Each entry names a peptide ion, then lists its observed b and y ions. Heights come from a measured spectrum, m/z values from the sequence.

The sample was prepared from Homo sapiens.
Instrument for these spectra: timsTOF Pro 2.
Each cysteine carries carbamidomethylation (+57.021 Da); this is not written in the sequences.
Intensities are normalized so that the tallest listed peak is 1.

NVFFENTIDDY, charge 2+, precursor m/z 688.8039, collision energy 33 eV
297.108 0.59 <y2>, 361.187 0.17 <b3>
412.135 0.63 <y3>, 508.255 0.58 <b4>
626.267 0.76 <y5>, 637.298 0.83 <b5>
740.310 0.80 <y6>, 751.341 0.56 <b6>
852.389 0.73 <b7>, 965.473 0.39 <b8>
1080.500 0.32 <b9>, 1195.527 1.00 <b10>

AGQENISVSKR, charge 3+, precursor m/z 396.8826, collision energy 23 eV
303.214 0.33 <y2>, 390.246 0.40 <y3>
466.762 0.55 <y8^2>, 489.314 0.49 <y4>
500.210 0.39 <b5>, 530.791 0.38 <y9^2>
559.302 0.57 <y10^2>, 576.346 1.00 <y5>
613.294 0.44 <b6>, 689.430 0.59 <y6>
803.473 0.38 <y7>, 932.516 0.23 <y8>

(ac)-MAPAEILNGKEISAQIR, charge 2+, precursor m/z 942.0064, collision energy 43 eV
288.203 0.80 <y2>, 342.148 0.60 <b3>
413.185 0.67 <b4>, 416.262 0.09 <y3>
542.228 0.51 <b5>, 574.331 1.00 <y5>
655.312 0.40 <b6>, 687.415 0.30 <y6>
768.396 0.19 <b7>, 816.457 0.23 <y7>
944.552 0.29 <y8>, 1001.574 0.55 <y9>
1067.555 0.09 <b10>, 1115.617 0.32 <y10>
1196.598 0.09 <b11>, 1228.701 0.24 <y11>
1341.785 0.39 <y12>, 1470.828 0.09 <y13>

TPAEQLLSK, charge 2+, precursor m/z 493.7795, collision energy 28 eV
234.145 0.08 <y2>, 347.229 0.19 <y3>
399.187 0.16 <b4>, 460.313 0.20 <y4>
527.246 0.17 <b5>, 588.372 0.20 <y5>
640.330 0.12 <b6>, 717.414 0.46 <y6>
753.414 0.12 <b7>, 788.451 1.00 <y7>
840.446 0.07 <b8>, 885.504 0.13 <y8>

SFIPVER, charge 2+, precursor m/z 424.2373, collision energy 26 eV
235.108 0.19 <b2>, 304.162 0.13 <y2>
403.230 0.05 <y3>, 445.245 0.10 <b4>
500.283 1.00 <y4>, 613.367 0.53 <y5>
760.435 0.09 <y6>

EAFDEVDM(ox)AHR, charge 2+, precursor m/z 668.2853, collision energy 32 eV
348.155 0.47 <b3>, 463.182 0.45 <b4>
530.250 0.28 <y4>, 645.277 0.42 <y5>
691.293 0.22 <b6>, 744.346 0.70 <y6>
806.320 0.19 <b7>, 873.388 0.49 <y7>
988.415 1.00 <y8>, 1135.484 0.22 <y9>
1161.452 0.46 <b10>

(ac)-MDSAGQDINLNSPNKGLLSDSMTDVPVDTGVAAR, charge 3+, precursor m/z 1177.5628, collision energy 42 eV
317.193 0.23 <y3>, 376.117 0.42 <b3>
416.262 0.32 <y4>, 443.243 0.26 <y9^2>
447.154 0.23 <b4>, 473.283 0.23 <y5>
492.777 0.49 <y10^2>, 504.176 0.29 <b5>
574.331 0.15 <y6>, 600.815 0.30 <y12^2>
632.234 0.15 <b6>, 689.358 0.28 <y7>
709.851 0.52 <y14^2>, 747.261 0.13 <b7>
767.364 0.42 <y15^2>, 788.426 0.25 <y8>
810.880 0.27 <y16^2>, 860.345 0.78 <b8>
867.422 0.54 <y17^2>, 885.479 1.00 <y9>
899.425 0.27 <b17^2>, 955.967 0.30 <b18^2>
974.388 0.27 <b9>, 984.547 0.52 <y10>
999.483 0.34 <b19^2>, 1056.997 0.34 <b20^2>
1087.472 0.29 <b10>, 1099.574 0.46 <y11>
1100.513 0.34 <b21^2>, 1122.070 0.13 <y22^2>
1165.586 0.23 <y23^2>, 1166.033 0.33 <b22^2>
1200.622 0.26 <y12>, 1201.515 0.32 <b11>
1216.557 0.44 <b23^2>, 1222.608 0.52 <y24^2>
1274.071 0.24 <b24^2>, 1279.150 0.33 <y25^2>
1288.547 0.20 <b12>, 1323.605 0.26 <b25^2>
1331.662 0.61 <y13>, 1336.171 0.16 <y26^2>
1392.714 0.43 <y27^2>, 1533.721 0.06 <y15>
1542.767 0.14 <y30^2>, 1620.753 0.36 <y16>
1684.760 0.23 <b16>

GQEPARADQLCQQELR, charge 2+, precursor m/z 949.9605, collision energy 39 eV
288.203 0.66 <y2>, 315.130 1.00 <b3>
673.363 0.46 <y5>, 825.385 0.74 <b8>
1074.536 0.17 <y8>

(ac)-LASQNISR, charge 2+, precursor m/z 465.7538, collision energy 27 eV
227.139 0.17 <b2>, 262.151 0.25 <y2>
375.235 0.25 <y3>, 442.230 0.21 <b4>
489.278 1.00 <y4>, 556.273 0.25 <b5>
669.357 0.09 <b6>, 756.389 0.15 <b7>
775.406 0.14 <y7>

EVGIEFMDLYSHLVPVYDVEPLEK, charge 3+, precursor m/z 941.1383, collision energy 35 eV
229.118 0.48 <b2>, 286.140 0.52 <b3>
399.224 0.83 <b4>, 486.292 0.60 <y4>
594.811 0.94 <y10^2>, 675.335 0.66 <b6>
711.324 0.78 <b12^2>, 714.403 0.70 <y6>
767.866 0.99 <b13^2>, 806.375 0.74 <b7>
817.400 0.74 <b14^2>, 829.430 0.63 <y7>
865.927 1.00 <b15^2>, 915.461 0.95 <b16^2>
992.494 0.47 <y8>, 1008.520 0.30 <y17^2>
1034.486 0.43 <b9>, 1104.040 0.35 <b19^2>
1147.574 0.70 <y19^2>, 1168.561 0.87 <b20^2>
1188.615 0.72 <y10>, 1212.096 0.60 <y20^2>
1297.148 0.87 <y22^2>

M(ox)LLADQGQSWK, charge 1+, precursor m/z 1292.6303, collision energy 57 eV
420.224 1.00 <y3>, 548.283 0.82 <y4>
605.304 0.79 <y5>, 733.363 0.55 <y6>
745.355 0.68 <b7>, 848.390 0.82 <y7>
873.413 0.49 <b8>, 960.445 0.39 <b9>
1032.511 0.76 <y9>, 1145.595 0.34 <y10>
1146.525 0.87 <b10>

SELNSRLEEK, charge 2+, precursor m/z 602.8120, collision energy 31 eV
276.155 0.65 <y2>, 330.166 0.48 <b3>
674.383 0.47 <y5>, 687.342 0.24 <b6>
761.415 0.51 <y6>, 800.426 0.43 <b7>
875.458 0.30 <y7>, 929.469 0.70 <b8>
988.542 0.59 <y8>, 1058.511 1.00 <b9>

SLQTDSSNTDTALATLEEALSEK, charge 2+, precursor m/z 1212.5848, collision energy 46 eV
476.271 0.80 <y4>, 545.257 0.72 <b5>
547.309 0.62 <y5>, 676.351 0.40 <y6>
805.394 0.47 <y7>, 934.411 1.00 <b9>
1019.526 0.71 <y9>, 1049.438 0.28 <b10>
1090.563 0.67 <y10>, 1150.486 0.56 <b11>
1203.647 0.36 <y11>, 1274.684 0.52 <y12>

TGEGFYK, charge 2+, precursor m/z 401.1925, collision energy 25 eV
288.119 0.10 <b3>, 310.176 0.16 <y2>
345.140 0.09 <b4>, 457.245 0.05 <y3>
514.266 0.25 <y4>, 643.309 0.86 <y5>
700.330 1.00 <y6>